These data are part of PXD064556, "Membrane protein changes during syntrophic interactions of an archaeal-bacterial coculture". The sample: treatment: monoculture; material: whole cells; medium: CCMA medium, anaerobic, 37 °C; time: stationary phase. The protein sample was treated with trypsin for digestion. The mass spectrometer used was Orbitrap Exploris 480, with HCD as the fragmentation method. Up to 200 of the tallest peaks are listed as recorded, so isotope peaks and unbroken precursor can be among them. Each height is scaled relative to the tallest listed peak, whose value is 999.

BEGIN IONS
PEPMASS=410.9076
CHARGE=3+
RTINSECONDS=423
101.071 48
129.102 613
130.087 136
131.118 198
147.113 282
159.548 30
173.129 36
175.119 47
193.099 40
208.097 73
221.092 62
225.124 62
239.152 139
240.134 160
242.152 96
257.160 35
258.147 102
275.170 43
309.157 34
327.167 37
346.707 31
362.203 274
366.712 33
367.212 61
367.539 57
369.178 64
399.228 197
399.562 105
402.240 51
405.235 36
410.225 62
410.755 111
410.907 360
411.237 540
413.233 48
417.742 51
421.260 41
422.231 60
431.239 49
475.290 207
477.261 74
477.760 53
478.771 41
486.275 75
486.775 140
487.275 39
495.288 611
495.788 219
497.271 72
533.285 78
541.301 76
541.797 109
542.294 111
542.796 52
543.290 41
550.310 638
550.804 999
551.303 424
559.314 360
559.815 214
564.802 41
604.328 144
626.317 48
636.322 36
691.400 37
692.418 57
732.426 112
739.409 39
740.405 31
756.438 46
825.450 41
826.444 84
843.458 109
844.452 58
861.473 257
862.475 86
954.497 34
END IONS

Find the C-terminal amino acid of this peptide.
Lysine [K].

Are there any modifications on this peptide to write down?
No modifications to list.

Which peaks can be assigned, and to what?
147.113 [y(1) +K] | 275.170 [y(2) +Q] | 362.203 [y(3) +S] | 475.290 [y(4) +I] | 604.328 [y(5) +E] | 732.426 [y(6) +K] | 366.712 [y(6) 2+] | 861.473 [y(7) +E] | 431.239 [y(7) 2+] | 495.288 [y(8) 2+ +K] | 559.314 [y(9) 2+ +Q] | 242.152 [b(2) +IQ] | 756.438 [b(6)] | 478.771 [b(8) 2+ +IS] | 129.102 [y(1)-H2O] | 130.087 [y(1)-NH3] | 257.160 [y(2)-H2O] | 258.147 [y(2)-NH3] | 843.458 [y(7)-H2O] | 422.231 [y(7)-H2O 2+] | 486.275 [y(8)-H2O 2+] | 486.775 [y(8)-NH3 2+] | 550.310 [y(9)-H2O 2+] | 550.804 [y(9)-NH3 2+] | 225.124 [b(2)-NH3] | 739.409 [b(6)-NH3] | 405.235 [precursor-NH3 3+] | 410.907 [precursor 3+] | 101.071 [immonium Q] | 487.275 [y(8)-NH3 2+ isotope] | 495.788 [y(8) 2+ isotope] | 551.303 [y(9)-NH3 2+ isotope] | 559.815 [y(9) 2+ isotope] | 740.405 [b(6)-NH3 isotope] | 862.475 [y(7) isotope]

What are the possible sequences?
IQKEKEISQK (confidence 0.99)

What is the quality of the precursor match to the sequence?
The m/z calculates to 410.9066, so the error is +2.4 ppm.

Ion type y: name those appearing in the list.
y1, y2, y3, y4, y5, y6, y7, y8 and y9.

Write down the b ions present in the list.
b2, b6 and b8.

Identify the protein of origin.
Small ribosomal subunit protein uS4 (rps4, Q6LXN0, Methanococcus maripaludis), residues 23 to 32.